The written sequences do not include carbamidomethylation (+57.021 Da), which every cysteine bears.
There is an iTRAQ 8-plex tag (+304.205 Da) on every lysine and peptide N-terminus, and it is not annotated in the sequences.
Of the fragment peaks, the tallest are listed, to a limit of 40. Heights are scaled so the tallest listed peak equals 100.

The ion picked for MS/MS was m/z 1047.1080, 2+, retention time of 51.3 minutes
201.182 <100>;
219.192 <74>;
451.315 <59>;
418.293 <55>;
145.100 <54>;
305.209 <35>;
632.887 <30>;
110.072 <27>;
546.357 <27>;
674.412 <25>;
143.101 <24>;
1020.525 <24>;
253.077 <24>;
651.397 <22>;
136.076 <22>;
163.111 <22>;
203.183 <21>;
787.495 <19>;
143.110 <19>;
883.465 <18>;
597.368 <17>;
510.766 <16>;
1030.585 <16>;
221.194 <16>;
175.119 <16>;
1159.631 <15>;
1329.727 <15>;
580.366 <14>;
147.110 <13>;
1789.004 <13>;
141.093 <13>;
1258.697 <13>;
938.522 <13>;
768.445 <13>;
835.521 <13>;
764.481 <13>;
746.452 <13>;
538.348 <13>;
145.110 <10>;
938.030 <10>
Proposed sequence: LQQLQDEVALAEK 99%
Mass error: +1.2 ppm
Share of listed intensity explained: 31%
Backbone bonds with an ion: 11 of 12
Protein: Putative zinc finger CCCH domain-containing protein 15-like (C7M84_017564, A0A3R7LU93)
Location: 316-328
Precursor neutral mass: 2092.201 Da
Fragment matches: 418.293 is b1; 451.315 is y1; 546.357 is b2; 580.366 is y2; 651.397 is y3; 674.412 is b3; 764.481 is y4; 787.495 is b4; 835.521 is y5; 1030.585 is b6; 1159.631 is b7; 1258.697 is b8; 1329.727 is b9

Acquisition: The sample was sourced from Penaeus vannamei. The peptides result from digestion with trypsin. Run on Q Exactive HF.